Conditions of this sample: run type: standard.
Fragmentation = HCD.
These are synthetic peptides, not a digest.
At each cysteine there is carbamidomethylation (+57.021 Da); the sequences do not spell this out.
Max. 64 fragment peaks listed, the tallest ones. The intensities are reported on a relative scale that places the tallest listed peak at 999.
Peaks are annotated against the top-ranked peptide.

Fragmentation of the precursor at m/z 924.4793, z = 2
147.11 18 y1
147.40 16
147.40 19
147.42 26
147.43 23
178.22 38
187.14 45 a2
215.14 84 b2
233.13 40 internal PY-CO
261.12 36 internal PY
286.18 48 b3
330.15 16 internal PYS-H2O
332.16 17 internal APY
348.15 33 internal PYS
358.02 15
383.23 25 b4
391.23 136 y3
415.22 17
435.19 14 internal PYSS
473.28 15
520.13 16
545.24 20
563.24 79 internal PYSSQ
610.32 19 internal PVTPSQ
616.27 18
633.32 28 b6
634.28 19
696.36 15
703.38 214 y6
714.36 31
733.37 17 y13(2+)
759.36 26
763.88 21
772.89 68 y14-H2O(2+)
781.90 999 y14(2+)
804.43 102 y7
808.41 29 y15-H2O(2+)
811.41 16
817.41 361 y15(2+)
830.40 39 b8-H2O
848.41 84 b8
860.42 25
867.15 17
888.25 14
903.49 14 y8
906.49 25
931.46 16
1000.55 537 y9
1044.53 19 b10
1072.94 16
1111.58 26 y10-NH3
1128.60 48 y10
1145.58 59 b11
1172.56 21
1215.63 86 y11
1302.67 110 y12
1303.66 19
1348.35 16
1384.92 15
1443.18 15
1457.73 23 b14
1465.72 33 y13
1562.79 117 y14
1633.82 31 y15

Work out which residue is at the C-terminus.
K (lysine).

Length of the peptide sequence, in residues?
The peptide has 17 residues.

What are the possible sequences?
TLAPYSSQPVTPSQPFK (confident)

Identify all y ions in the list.
y1, y3, y6, y7, y8, y9, y10, y11, y12, y13, y14 and y15.

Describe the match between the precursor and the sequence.
The m/z calculates to 924.4805, so the error is -1.3 ppm.

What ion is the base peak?
Identity of m/z 781.90: y14(2+) - the last 14 residues (PYSSQPVTPSQPFK), charge 2+.

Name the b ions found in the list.
b2, b3, b4, b6, b8, b10, b11 and b14.